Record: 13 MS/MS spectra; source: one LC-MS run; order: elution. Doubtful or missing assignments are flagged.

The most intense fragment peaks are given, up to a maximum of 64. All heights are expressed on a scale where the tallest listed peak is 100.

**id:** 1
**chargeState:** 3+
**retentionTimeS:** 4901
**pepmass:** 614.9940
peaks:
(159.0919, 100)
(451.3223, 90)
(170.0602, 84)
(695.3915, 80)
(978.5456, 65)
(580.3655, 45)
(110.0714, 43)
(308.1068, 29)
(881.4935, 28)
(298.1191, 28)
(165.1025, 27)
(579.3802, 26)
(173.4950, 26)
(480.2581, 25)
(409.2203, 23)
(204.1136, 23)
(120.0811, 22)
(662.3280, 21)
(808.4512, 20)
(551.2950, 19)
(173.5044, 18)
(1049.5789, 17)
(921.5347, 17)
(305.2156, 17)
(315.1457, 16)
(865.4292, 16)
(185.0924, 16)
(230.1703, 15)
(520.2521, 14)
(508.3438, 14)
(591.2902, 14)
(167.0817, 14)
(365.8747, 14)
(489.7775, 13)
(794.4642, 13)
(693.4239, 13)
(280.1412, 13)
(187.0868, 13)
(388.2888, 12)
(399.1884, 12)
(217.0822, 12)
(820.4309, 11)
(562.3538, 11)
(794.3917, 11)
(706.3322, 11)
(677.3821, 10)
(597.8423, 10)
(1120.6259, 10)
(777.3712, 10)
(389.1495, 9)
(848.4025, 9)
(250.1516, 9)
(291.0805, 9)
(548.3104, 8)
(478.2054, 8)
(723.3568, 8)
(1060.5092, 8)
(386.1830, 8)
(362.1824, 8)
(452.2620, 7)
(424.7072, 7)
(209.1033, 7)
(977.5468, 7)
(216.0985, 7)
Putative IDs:
1) WQATVHAAPSVDEK(+304.21) (confidence 99%)
Formula: C76[13C]7H128N20[15N]2O25
Theoretical neutral mass: 1841.9597 Da
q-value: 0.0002
Marked peaks: imm W = 159.0919 | y1 = 451.3223 | y3 = 695.3915 | y6 = 978.5456 | y2 = 580.3655 | imm H = 110.0714 | y5 = 881.4935 | b2-NH3 = 298.1191 | int. ATVH = 409.2203 | y7 = 1049.5789 | cleaved tag = 305.2156 | b2 = 315.1457 | b8 = 865.4292 | int. PS = 185.0924 | int. PS-H2O = 167.0817 | y6++ = 489.7775 | y4 = 794.4642 | int. HAA = 280.1412 | int. PSVD = 399.1884 | y13-NH3++ = 820.4309 | y2-H2O = 562.3538 | b7 = 794.3917 | b6-NH3 = 706.3322 | y3-H2O = 677.3821 | y8 = 1120.6259 | b7-NH3 = 777.3712 | b8-NH3 = 848.4025 | b6 = 723.3568 | b3 = 386.1830 | b6++ = 362.1824 | b8-NH3++ = 424.7072 | int. HA = 209.1033

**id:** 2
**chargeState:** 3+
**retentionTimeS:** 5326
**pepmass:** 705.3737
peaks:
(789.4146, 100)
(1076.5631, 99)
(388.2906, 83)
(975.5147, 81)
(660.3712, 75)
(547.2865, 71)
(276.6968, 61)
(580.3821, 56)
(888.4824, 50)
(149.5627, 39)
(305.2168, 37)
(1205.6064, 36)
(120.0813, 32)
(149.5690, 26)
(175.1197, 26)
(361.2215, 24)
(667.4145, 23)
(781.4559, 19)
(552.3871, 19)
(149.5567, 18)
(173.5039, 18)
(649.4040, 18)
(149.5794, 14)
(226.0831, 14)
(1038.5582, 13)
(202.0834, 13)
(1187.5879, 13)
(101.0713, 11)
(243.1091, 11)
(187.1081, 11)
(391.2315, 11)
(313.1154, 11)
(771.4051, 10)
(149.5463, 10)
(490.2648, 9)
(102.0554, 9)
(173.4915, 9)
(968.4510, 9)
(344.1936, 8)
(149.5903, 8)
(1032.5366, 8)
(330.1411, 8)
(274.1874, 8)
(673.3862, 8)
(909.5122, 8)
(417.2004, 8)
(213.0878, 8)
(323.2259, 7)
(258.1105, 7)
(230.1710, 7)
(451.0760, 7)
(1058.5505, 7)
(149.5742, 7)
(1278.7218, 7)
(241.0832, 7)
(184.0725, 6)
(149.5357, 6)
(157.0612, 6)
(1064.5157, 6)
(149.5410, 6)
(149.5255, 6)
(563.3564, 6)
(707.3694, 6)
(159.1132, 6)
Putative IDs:
1) K(+304.21)FSNQETSVEIGESVR (confidence 98%)
Formula: C84[13C]7H149N23[15N]2O32
Theoretical neutral mass: 2113.0976 Da
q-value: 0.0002
Marked peaks: y7 = 789.4146 | y10 = 1076.5631 | y9 = 975.5147 | y6 = 660.3712 | y5 = 547.2865 | b2 = 580.3821 | y8 = 888.4824 | cleaved tag = 305.2168 | y11 = 1205.6064 | imm F = 120.0813 | y1 = 175.1197 | y3 = 361.2215 | b3 = 667.4145 | b4 = 781.4559 | a2 = 552.3871 | b3-H2O = 649.4040 | b6 = 1038.5582 | int. SN = 202.0834 | y11-H2O = 1187.5879 | imm Q = 101.0713 | int. NQ = 243.1091 | int. SV = 187.1081 | b4++ = 391.2315 | y7-H2O = 771.4051 | y4 = 490.2648 | imm E = 102.0554 | y3-NH3 = 344.1936 | int. SNQ = 330.1411 | y2 = 274.1874 | b5 = 909.5122 | int. ETSV = 417.2004 | int. QE = 258.1105 | y10-H2O = 1058.5505 | int. SN-H2O = 184.0725 | b2-NH3 = 563.3564 | int. SV-CO = 159.1132

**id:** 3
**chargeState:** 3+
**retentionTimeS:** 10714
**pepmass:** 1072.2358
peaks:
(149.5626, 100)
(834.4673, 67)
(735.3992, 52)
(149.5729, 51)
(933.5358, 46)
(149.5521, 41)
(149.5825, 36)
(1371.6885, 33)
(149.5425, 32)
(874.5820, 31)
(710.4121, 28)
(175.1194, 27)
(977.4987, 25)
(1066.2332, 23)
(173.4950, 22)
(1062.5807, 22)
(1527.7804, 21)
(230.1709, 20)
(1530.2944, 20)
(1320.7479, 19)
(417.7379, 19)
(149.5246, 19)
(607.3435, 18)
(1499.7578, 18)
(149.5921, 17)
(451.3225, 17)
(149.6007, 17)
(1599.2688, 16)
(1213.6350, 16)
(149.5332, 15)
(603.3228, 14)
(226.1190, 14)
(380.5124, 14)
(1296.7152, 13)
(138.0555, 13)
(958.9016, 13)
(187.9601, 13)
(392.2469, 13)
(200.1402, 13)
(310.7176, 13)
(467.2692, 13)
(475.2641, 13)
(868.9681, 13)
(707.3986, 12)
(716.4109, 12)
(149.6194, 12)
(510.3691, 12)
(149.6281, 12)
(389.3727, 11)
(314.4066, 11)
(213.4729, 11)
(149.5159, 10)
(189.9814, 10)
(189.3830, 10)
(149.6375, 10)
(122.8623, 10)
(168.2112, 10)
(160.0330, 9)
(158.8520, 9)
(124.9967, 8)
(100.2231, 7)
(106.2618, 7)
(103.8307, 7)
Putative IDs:
1) (+304.21)-SSQQVVEQDNLFDVSTEEGPIK(+304.21)R selected as M+1 (confidence 85%)
Formula: C126[13C]14H227N33[15N]4O48
Theoretical neutral mass: 3212.6810 Da
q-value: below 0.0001
Marked peaks: b5 = 834.4673 | b4 = 735.3992 | b6 = 933.5358 | y5 = 874.5820 | y10++ = 710.4121 | y1 = 175.1194 | parent-NH3+++ = 1066.2332 | b7 = 1062.5807 | y9 = 1320.7479 | b3 = 607.3435 | b1 = 392.2469 | a4 = 707.3986

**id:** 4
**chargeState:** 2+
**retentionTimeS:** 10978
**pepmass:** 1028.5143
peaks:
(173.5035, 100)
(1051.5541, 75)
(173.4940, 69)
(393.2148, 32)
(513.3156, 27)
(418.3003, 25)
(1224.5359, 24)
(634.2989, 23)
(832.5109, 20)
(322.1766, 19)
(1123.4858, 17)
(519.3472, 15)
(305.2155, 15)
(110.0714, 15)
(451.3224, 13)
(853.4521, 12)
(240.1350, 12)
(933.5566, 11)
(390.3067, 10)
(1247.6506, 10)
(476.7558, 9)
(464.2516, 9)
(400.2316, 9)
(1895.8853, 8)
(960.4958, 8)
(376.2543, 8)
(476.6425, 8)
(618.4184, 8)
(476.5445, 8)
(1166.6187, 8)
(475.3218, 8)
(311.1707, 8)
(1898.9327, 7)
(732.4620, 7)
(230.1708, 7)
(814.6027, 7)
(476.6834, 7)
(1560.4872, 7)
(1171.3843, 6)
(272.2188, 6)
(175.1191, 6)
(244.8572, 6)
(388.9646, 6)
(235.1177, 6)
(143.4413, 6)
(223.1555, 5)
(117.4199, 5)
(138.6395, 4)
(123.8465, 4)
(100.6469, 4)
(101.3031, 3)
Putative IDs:
1) (+304.21)-LTVVDTPGYGDAIN(+0.98)C(+57.02)R (confidence 60%)
Marked peaks: b1 = 418.3003 | y11 = 1224.5359 | y5 = 634.2989 | b5 = 832.5109 | y10 = 1123.4858 | b2 = 519.3472 | cleaved tag = 305.2155 | b6 = 933.5566 | a1 = 390.3067 | b3 = 618.4184 | y1 = 175.1191

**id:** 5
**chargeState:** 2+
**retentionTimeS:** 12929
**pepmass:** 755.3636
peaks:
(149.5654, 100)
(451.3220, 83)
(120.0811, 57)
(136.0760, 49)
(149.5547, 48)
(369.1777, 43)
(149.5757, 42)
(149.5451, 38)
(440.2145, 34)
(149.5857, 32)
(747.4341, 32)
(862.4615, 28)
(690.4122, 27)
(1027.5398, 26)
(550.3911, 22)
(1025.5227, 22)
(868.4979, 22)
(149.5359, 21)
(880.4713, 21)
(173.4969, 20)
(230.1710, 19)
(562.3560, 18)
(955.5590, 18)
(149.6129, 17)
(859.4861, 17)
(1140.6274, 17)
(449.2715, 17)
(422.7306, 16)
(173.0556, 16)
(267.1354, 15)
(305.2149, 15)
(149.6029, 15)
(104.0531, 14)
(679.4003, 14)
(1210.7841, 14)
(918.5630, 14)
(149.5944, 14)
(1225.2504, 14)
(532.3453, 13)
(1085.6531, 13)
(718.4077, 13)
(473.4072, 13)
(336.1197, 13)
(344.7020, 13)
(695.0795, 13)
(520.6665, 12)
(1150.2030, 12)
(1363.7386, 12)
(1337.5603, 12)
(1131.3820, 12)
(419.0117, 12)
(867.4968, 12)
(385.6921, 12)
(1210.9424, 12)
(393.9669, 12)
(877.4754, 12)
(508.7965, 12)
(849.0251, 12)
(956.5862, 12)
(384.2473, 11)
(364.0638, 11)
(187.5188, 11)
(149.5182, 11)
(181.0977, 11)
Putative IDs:
1) (+304.21)-SGLQGYDMSTF (confidence 75%)
Marked peaks: imm F = 120.0811 | imm Y = 136.0760 | b5 = 747.4341 | b4 = 690.4122 | b7 = 1025.5227 | b3 = 562.3560 | b2 = 449.2715 | y2 = 267.1354 | cleaved tag = 305.2149 | imm M = 104.0531

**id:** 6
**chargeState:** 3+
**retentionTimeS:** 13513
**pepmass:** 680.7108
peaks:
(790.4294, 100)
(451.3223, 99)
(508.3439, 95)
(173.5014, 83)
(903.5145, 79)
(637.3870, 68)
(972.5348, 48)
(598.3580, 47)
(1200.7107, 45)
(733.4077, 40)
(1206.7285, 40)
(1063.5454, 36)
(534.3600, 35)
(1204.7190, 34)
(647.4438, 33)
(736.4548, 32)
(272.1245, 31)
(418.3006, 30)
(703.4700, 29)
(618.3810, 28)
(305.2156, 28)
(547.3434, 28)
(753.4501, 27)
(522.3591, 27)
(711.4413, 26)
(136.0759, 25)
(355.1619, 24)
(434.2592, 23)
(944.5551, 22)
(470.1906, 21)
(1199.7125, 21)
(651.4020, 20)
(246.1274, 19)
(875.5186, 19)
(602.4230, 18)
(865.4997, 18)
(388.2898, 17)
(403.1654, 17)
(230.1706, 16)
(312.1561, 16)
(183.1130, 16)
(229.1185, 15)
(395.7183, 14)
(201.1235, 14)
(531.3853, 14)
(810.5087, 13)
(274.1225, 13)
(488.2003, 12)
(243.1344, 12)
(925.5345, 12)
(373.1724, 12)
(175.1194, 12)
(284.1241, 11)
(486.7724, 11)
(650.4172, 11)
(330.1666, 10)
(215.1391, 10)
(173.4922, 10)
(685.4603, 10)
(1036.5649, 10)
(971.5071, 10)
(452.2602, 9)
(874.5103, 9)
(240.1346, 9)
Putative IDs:
1) (+304.21)-LEGREFEYLM(+15.99)K(+304.21) selected as M+1 (confidence 99%)
Formula: C80[13C]14H149N17[15N]4O26S
Theoretical neutral mass: 2038.1054 Da
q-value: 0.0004
Marked peaks: y1 = 451.3223 | y2 = 598.3580 | y2-CH4SO = 534.3600 | y3-CH4SO = 647.4438 | b1 = 418.3006 | cleaved tag = 305.2156 | b2 = 547.3434 | y3 = 711.4413 | imm Y = 136.0759 | y4 isotope = 875.5186 | y4-CH4SO = 810.5087 | y4 = 874.5103

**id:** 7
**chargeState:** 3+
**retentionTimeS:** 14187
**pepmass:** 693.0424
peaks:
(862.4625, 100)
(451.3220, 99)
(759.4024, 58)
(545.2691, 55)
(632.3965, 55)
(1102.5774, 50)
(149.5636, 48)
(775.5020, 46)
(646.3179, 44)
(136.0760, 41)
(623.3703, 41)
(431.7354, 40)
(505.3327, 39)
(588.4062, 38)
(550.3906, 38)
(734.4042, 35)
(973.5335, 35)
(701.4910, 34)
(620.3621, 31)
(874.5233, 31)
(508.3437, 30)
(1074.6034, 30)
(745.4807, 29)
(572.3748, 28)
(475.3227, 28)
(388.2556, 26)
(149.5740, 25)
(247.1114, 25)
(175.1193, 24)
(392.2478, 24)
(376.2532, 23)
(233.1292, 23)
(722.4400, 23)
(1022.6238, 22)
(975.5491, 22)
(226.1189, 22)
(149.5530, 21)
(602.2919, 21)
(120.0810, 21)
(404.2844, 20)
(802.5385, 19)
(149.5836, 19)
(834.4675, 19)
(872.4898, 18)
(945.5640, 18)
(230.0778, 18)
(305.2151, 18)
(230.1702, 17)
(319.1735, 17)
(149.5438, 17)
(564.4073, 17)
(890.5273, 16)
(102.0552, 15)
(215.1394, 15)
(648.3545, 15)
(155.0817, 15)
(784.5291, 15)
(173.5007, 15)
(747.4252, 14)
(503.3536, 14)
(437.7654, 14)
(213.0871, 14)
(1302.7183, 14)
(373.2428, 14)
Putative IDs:
1) (+304.21)-SLN(+0.98)NQIETLLTPEGSR (confidence 90%)
2) (+304.21)-SLNN(+0.98)QIETLLTPEGSR (confidence 5%)
Positional isomers that this scan does not fully resolve.
Formula: C82[13C]7H150N22[15N]2O32
Theoretical neutral mass: 2076.1024 Da
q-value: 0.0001
Marked peaks for the leading candidate: b5 = 862.4625 | y7 = 759.4024 | y5 = 545.2691 | y10 = 1102.5774 | y6 = 646.3179 | b2 = 505.3327 | b4 = 734.4042 | y9 = 973.5335 | b3 = 620.3621 | y1 = 175.1193 | b1 = 392.2478 | b6 = 975.5491 | a5 = 834.4675 | y8 = 872.4898 | cleaved tag = 305.2151 | y3 = 319.1735 | imm E = 102.0552

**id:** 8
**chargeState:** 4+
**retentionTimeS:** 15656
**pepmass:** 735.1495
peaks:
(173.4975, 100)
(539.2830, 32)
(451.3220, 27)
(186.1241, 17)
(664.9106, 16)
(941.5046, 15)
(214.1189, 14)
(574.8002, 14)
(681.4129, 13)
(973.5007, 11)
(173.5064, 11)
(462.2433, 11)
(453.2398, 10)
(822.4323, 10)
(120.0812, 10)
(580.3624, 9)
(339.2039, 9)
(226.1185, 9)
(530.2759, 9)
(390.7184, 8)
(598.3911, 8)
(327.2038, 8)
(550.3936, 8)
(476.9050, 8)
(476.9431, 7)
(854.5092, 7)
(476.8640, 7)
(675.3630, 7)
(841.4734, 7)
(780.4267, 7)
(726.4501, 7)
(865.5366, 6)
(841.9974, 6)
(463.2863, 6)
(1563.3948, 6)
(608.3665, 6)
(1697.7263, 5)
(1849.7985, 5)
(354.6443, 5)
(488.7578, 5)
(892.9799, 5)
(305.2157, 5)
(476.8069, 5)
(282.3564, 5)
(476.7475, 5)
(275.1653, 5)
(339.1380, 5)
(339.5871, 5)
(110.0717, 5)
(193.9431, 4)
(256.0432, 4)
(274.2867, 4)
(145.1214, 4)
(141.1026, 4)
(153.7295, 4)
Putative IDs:
1) NVLLDPQLVP(+15.99)GGGASEMAVAHALTEK(+304.21) (confidence 45%)
2) NVLLDPQLVPGGGASEM(+15.99)AVAHALTEK(+304.21) (confidence 45%)
Positional isomers that this scan does not fully resolve.
Marked peaks for the leading candidate: y1 = 451.3220 | a2 = 186.1241 | b2 = 214.1189 | y3 = 681.4129 | y17++ = 973.5007 | y2 = 580.3624 | int. PQL = 339.2039 | b3 = 327.2038 | b7 = 780.4267 | y5 = 865.5366 | cleaved tag = 305.2157 | imm H = 110.0717

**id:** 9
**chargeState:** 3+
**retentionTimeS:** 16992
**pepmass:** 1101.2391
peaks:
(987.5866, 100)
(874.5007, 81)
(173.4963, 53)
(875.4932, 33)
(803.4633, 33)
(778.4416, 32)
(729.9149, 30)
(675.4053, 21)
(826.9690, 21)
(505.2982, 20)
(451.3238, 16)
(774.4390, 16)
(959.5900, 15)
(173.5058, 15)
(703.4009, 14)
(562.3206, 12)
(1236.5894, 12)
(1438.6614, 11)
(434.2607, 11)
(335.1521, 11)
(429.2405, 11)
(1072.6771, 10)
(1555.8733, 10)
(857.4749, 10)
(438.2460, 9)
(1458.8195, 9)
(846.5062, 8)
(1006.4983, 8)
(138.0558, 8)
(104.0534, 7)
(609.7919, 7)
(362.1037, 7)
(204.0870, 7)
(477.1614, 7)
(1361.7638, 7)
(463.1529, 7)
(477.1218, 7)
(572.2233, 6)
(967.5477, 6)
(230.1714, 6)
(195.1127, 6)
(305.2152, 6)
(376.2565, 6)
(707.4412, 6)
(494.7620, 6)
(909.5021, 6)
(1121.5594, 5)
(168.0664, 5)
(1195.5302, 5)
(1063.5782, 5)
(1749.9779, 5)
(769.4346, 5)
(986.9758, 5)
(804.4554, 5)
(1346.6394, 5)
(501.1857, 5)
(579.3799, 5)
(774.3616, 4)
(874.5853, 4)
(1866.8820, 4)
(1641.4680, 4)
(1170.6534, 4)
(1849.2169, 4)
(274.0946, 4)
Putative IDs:
1) (+304.21)-AEPTATMDDMALPPPPPELLSDQQK(+304.21) selected as M+1 (confidence 99%)
Formula: C132[13C]14H236N30[15N]4O47S2
Theoretical neutral mass: 3299.6915 Da
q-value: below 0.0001
Marked peaks: b6 = 875.4932 | y11++ = 778.4416 | y10++ = 729.9149 | a4 = 675.4053 | y12++ = 826.9690 | b2 = 505.2982 | y1 = 451.3238 | b5 = 774.4390 | b4 = 703.4009 | b9 = 1236.5894 | b11 = 1438.6614 | int. LLSD = 429.2405 | y11 = 1555.8733 | b6-H2O = 857.4749 | y10 = 1458.8195 | imm M = 104.0534 | int. MDD = 362.1037 | y9 = 1361.7638 | int. TMDD = 463.1529 | y15++ = 967.5477 | cleaved tag = 305.2152 | b1 = 376.2565 | y3 = 707.4412 | y5 = 909.5021 | b8 = 1121.5594 | y13 = 1749.9779 | y11-H2O++ = 769.4346 | y4-H2O = 804.4554 | y2 = 579.3799

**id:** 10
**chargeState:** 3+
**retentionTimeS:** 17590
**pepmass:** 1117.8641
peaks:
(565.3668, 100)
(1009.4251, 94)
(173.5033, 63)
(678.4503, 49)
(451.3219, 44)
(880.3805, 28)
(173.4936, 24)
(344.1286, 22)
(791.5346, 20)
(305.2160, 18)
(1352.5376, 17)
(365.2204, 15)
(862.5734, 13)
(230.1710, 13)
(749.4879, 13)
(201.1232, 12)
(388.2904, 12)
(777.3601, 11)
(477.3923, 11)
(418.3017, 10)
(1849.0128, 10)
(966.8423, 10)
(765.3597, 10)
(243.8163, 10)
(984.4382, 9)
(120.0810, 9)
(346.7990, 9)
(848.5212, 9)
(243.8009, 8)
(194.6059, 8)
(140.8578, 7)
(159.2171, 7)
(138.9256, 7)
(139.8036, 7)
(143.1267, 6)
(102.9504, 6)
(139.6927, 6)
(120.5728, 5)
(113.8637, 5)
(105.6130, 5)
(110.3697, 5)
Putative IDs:
1) (+304.21)-GNC(+57.02)EDEPMDSTVEDAVDGDFALINK(+304.21) selected as M+2 (confidence 90%)
Formula: C128[13C]14H223N31[15N]4O53S2
Theoretical neutral mass: 3348.5623 Da
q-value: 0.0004
Marked peaks: y2 = 565.3668 | b6 = 1009.4251 | y3 = 678.4503 | y1 = 451.3219 | b5 = 880.3805 | int. PMD = 344.1286 | y4 = 791.5346 | cleaved tag = 305.2160 | b9 = 1352.5376 | y5 = 862.5734 | int. TV = 201.1232 | b4 = 765.3597 | imm F = 120.0810

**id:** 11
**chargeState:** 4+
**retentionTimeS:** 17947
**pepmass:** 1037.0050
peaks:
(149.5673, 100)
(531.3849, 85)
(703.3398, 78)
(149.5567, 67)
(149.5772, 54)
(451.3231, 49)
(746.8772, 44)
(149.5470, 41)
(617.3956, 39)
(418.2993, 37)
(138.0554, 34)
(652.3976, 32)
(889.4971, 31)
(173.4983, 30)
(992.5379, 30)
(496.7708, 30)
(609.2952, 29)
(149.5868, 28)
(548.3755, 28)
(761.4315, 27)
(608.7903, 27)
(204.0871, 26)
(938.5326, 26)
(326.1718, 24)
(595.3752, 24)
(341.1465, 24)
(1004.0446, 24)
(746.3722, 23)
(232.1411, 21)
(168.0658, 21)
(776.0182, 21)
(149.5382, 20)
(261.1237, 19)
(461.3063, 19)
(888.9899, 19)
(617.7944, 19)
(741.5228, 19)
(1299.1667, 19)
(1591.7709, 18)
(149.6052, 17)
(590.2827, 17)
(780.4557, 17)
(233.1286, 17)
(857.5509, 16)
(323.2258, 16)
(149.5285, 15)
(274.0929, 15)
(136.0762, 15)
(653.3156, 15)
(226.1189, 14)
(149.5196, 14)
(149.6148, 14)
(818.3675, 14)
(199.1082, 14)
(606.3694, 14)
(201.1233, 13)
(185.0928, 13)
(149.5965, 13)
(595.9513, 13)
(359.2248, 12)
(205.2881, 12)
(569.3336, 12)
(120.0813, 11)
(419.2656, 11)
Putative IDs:
1) (+304.21)-LIPLDEEC(+57.02)AMDETPYVETLEPGGSGGSPDGAGGSK(+304.21) selected as M+1 (confidence 90%)
Formula: C164[13C]14H281N39[15N]4O65S2
Theoretical neutral mass: 4142.9797 Da
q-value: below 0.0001
Marked peaks: b2 = 531.3849 | y1 = 451.3231 | y15++ isotope = 746.8772 | b1 = 418.2993 | y4 = 652.3976 | y8 = 992.5379 | y8++ = 496.7708 | int. PLD = 326.1718 | y3 = 595.3752 | int. EPGG = 341.1465 | y15++ = 746.3722 | b4 = 741.5228 | b11 = 1591.7709 | int. PYVET = 590.2827 | y6 = 780.4557 | imm Y = 136.0762

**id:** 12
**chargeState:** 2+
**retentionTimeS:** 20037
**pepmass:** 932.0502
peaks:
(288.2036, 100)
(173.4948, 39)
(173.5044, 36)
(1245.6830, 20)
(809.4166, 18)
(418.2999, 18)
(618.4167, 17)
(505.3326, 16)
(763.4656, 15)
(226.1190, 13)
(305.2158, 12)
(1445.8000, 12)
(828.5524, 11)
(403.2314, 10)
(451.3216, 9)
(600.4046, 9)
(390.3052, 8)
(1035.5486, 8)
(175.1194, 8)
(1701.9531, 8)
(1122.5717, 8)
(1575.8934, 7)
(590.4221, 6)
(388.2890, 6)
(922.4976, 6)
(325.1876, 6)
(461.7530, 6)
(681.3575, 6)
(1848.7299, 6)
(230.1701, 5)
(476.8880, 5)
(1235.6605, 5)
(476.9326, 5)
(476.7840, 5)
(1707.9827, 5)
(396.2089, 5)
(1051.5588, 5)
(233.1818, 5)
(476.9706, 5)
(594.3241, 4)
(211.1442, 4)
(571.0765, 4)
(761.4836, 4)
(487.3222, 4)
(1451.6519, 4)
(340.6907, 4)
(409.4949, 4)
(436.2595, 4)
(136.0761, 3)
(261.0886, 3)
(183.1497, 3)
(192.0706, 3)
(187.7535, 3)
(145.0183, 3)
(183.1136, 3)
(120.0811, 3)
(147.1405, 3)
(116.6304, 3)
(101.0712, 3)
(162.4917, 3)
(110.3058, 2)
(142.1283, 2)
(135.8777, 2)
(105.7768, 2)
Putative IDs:
1) (+304.21)-ISLPLPTFSSLN(+0.98)LR (confidence 99%)
Formula: C80[13C]7H144N18[15N]2O24
Theoretical neutral mass: 1862.0838 Da
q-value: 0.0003
Marked peaks: y2 = 288.2036 | y11 = 1245.6830 | b1 = 418.2999 | b3 = 618.4167 | b2 = 505.3326 | cleaved tag = 305.2158 | y13 = 1445.8000 | b5 = 828.5524 | y3 = 403.2314 | b3-H2O = 600.4046 | a1 = 390.3052 | y9 = 1035.5486 | y1 = 175.1194 | b12 = 1575.8934 | a3 = 590.4221 | int. LP = 211.1442 | b2-H2O = 487.3222 | int. LP-CO = 183.1497 | imm F = 120.0811

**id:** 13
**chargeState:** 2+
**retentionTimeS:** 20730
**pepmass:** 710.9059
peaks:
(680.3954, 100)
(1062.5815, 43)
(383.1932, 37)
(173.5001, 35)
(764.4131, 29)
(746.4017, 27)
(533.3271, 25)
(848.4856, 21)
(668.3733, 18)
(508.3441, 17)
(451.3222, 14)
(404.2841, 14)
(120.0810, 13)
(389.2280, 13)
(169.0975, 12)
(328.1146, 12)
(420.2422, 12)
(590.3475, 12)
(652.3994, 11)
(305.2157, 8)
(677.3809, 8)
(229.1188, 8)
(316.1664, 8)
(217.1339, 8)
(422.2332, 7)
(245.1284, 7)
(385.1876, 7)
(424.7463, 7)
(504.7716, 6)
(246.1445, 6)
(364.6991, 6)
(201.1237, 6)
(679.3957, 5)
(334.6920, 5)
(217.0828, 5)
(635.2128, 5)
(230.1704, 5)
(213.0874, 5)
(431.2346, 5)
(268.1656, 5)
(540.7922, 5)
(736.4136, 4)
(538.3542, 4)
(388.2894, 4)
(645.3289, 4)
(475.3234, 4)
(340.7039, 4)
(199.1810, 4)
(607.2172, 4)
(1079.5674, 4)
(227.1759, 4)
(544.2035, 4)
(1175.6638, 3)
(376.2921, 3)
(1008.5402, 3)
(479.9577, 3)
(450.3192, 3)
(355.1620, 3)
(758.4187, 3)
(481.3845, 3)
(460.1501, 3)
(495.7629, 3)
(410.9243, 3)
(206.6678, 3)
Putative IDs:
1) (+304.21)-DLFPAVDLLN (confidence 99%)
Formula: C60[13C]7H106N12[15N]2O19
Theoretical neutral mass: 1419.7934 Da
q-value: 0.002
Marked peaks: b3 = 680.3954 | b7 = 1062.5815 | int. PAVD = 383.1932 | b2 = 533.3271 | b5 = 848.4856 | imm F = 120.0810 | b1 = 420.2422 | a3 = 652.3994 | cleaved tag = 305.2157 | y2-NH3 = 229.1188 | int. FPA = 316.1664 | y2 = 246.1445 | int. PAV = 268.1656 | b8 = 1175.6638

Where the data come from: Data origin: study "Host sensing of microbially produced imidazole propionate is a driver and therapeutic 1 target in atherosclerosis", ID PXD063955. The biological source of the sample is Mus musculus. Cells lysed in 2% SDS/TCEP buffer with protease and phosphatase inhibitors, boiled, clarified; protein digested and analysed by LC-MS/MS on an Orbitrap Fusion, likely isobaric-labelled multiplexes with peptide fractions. The proteins underwent trypsin digestion. The instrument was Orbitrap Fusion, and the fragmentation method was HCD.